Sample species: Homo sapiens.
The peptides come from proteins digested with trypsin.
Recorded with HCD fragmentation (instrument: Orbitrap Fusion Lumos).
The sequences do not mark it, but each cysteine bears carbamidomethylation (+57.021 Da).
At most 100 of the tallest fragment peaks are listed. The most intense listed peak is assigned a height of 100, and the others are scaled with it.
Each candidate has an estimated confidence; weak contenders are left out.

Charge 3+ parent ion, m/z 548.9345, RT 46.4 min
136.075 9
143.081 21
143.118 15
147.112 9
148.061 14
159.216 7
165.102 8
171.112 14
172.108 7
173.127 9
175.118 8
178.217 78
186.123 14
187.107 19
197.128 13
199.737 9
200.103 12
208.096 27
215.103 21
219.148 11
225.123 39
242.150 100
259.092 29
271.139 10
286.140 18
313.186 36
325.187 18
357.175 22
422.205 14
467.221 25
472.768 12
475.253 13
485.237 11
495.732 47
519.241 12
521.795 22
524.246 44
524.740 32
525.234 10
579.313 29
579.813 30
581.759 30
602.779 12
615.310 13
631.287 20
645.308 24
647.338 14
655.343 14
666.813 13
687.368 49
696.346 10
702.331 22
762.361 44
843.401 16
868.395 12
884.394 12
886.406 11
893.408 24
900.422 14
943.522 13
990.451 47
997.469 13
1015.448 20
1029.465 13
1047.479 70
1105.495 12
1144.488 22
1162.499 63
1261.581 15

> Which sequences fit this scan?
LQAAVDGPMDKK(+114.04)EE, 0.90; or LQAAVDGPMDK(+114.04)KEE, 0.05

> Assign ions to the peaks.
148.061	y1
519.241	y3
647.338	y4
762.361	y5
893.408	y6
990.451	y7
495.732	y7^2
1047.479	y8
524.246	y8^2
1162.499	y9
581.759	y9^2
1261.581	y10
631.287	y10^2
666.813	y11^2
702.331	y12^2
242.150	b2
313.186	b3
655.343	b7
259.092	y2-18
1029.465	y8-18
1144.488	y9-18
225.123	b2-17
143.081	int AA
143.118	int AV-28
171.112	int AV
172.108	int QA-28
187.107	int VD-28
200.103	int QA
215.103	int VD
271.139	int QAA
286.140	int AVD
357.175	int AAVD
615.310	int DKK(+114.04)E
843.401	int PMDKK(+114.04)E

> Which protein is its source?
B-cell receptor-associated protein 31 (BCAP31, P51572), residues 233 to 246.

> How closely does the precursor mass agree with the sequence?
Against the calculated m/z of 548.9348, the error is -0.5 ppm.